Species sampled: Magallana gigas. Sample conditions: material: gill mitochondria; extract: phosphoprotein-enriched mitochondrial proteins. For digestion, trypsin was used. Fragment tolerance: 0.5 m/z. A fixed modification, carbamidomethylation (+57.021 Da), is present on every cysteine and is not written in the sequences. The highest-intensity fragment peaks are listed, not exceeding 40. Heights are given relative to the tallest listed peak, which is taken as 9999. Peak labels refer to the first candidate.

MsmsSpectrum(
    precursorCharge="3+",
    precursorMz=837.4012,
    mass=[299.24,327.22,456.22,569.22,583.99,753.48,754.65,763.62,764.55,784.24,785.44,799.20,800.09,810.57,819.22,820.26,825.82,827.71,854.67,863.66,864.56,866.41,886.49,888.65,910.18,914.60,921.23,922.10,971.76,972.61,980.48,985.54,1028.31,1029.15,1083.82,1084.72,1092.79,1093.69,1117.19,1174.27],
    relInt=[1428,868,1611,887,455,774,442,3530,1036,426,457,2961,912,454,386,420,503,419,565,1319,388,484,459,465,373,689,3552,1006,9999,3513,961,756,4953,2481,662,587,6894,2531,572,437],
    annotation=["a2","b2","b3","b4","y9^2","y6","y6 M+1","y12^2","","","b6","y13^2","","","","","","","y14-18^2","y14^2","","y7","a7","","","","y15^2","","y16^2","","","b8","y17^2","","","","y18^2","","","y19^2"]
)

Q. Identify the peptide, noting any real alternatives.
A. YYEITDEAPYVHYLSLYQSR
Confidence: near certain, 99%

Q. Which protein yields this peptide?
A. Coronin (CGI_10025126, K1QRW4), residues 296 to 315 (not unique: other genes encoding it, 2).

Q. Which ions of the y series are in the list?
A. y6, y7, y9, y12, y13, y14, y15, y16, y17, y18 and y19.

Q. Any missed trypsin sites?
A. Zero missed sites.

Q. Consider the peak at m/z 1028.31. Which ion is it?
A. That peak, m/z 1028.31, is y17^2: the last 17 residues (ITDEAPYVHYLSLYQSR), charge 2+.